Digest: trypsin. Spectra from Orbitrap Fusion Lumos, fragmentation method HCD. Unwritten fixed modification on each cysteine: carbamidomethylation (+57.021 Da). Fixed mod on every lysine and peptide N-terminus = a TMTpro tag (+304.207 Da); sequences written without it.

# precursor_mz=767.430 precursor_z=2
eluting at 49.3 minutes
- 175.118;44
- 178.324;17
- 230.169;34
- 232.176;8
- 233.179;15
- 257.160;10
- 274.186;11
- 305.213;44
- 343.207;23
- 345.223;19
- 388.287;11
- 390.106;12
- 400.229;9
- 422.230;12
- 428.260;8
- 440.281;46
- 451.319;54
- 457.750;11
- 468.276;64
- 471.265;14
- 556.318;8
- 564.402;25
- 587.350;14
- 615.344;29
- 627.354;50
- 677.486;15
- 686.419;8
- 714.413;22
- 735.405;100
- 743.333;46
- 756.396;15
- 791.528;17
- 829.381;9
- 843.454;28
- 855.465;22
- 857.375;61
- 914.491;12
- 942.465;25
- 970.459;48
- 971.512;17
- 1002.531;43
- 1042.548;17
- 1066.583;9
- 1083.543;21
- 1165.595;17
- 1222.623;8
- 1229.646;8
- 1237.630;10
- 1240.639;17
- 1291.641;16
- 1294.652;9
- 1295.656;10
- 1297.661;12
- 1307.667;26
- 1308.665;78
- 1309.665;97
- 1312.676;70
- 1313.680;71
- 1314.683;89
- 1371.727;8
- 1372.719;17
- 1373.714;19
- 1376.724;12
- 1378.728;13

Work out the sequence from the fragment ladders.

For the precursor at m/z 767.430 in charge state 2+, the neutral mass is 1532.845 Da.

y ions, from the C-terminus, starting at water plus a proton (19.018):
y1 451.319: +432.301 = K(+304.21)
y2 564.402: +113.083 = L/I
y3 677.486: +113.084 = L/I
y4 791.528: +114.042 = N
y6 1066.583: +275.055 = a gap that fits C(+57.02) + D (order open)
Spacing between the final y ion and MH+: 467.27 = Y with the terminal +304.21

b-ion series, N-terminus onward, starting at 1.007 (a proton):
b1 468.276: +467.269 = Y with the terminal +304.21
b3 743.333: +275.057 = a gap that fits C(+57.02) + D (order open)
b4 857.375: +114.042 = N
b5 970.459: +113.084 = L/I
b6 1083.543: +113.084 = L/I
Gap between the last b ion and the whole peptide (MH+, less water): 432.30 = K(+304.21)

Result: Y<275.057>NLLK, incomplete where a mass is shown. Each L may be isoleucine.

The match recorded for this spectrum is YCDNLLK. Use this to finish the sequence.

275.057: C(cam)D, 275.058 by calculation
The whole peptide comes to 1532.852 Da, against 1532.845 measured.

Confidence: secure
Fragment ions:
305.213: cleaved tag
390.106: internal CDN
440.281: a1
451.319: y1
468.276: b1
564.402: y2
677.486: y3
743.333: b3
791.528: y4
829.381: a4
857.375: b4
942.465: a5
970.459: b5
1066.583: y6
1083.543: b6
Further peaks fit a co-eluting peptide: YFVEAGAM(ox)AVR (2+, m/z 767.41): y1 175.118, y2 274.186, y3 345.223, b2 615.344, b3 714.413, b4 843.454, b5 914.491, b6 971.512, b7 1042.548